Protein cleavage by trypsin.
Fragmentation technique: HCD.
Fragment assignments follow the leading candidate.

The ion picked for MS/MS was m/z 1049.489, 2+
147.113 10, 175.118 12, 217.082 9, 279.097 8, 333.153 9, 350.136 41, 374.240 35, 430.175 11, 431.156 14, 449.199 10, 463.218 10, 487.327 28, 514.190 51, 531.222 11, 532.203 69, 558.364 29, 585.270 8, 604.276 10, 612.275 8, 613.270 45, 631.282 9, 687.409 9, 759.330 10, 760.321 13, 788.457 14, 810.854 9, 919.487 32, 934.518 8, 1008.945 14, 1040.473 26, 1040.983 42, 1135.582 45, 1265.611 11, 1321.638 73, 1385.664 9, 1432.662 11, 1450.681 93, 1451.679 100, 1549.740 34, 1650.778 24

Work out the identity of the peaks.
y1+ = 147.113 | internal DT = 217.082 | b3+ = 333.153 | y4+ = 374.240 | b4-H2O+ = 430.175 | b4-NH3+ = 431.156 | internal FDTV = 463.218 | y5+ = 487.327 | b5-H2O+ = 531.222 | b5-NH3+ = 532.203 | y6+ = 558.364 | b6-NH3+ = 631.282 | y7+ = 687.409 | b7-H2O+ = 759.330 | b7-NH3+ = 760.321 | y8+ = 788.457 | y9+ = 919.487 | prec-H2O++ = 1040.473 | prec-NH3++ = 1040.983 | y11+ = 1135.582 | y13+ = 1321.638 | y14-H2O+ = 1432.662 | y14+ = 1450.681 | y14+ isotope = 1451.679 | y15+ = 1549.740 | y16+ = 1650.778

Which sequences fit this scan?
QGFDTVEGESEMTEALGGLK, 0.99

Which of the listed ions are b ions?
b3.

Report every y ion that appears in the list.
y1, y4, y5, y6, y7, y8, y9, y11, y13, y14, y15 and y16.